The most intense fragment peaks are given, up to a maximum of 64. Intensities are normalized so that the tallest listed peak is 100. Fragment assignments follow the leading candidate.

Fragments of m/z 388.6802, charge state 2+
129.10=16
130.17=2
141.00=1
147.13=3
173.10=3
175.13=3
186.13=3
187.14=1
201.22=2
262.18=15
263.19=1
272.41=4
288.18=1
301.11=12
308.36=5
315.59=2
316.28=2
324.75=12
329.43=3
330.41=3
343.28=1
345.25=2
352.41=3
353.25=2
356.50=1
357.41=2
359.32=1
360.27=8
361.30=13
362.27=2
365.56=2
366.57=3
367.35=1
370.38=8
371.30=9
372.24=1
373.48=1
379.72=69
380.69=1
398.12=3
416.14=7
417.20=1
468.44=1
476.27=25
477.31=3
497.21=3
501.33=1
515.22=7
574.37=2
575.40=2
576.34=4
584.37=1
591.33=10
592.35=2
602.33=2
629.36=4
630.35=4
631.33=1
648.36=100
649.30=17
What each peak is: y1 +R (175.13) | y2 +S (262.18) | y3 +V (361.30) | y4 +D (476.27) | y5 +D (591.33) | y6 +G (648.36) | y6 2+ (324.75) | y7 2+ +A (360.27) | b2 +GA (129.10) | b3 +G (186.13) | b4 +D (301.11) | b5 +D (416.14) | b6 +V (515.22) | b5-H2O (398.12) | b6-H2O (497.21) | precursor-H2O 2+ (379.72) | y3 isotope (362.27) | b5 isotope (417.20) | y4 isotope (477.31) | y5 isotope (592.35) | y6 isotope (649.30)
Potential peptides:
* GAGDDVSR | very high, 99%
Elemental formula: C29H49N11O14
Precursor error: -0.3 ppm
Intensity explained: 78%
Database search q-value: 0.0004
Organism: Clostridioides difficile
Observed mass: 775.346 Da

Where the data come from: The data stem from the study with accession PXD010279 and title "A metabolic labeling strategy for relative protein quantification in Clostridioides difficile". Material from Clostridioides difficile 630 was analysed. Experimental condition: strain: 630Δerm; material: cells; extract: cytosolic protein fraction; medium: brain heart infusion (BHI) complex medium; time: early stationary phase; internal standard: 15N-labelled cells grown on 15N-CDCM. The protease here was trypsin. MS2 spectra: CID, acquired on LTQ Orbitrap Velos. Low-resolution MS/MS; allow 0.5 m/z on fragment masses.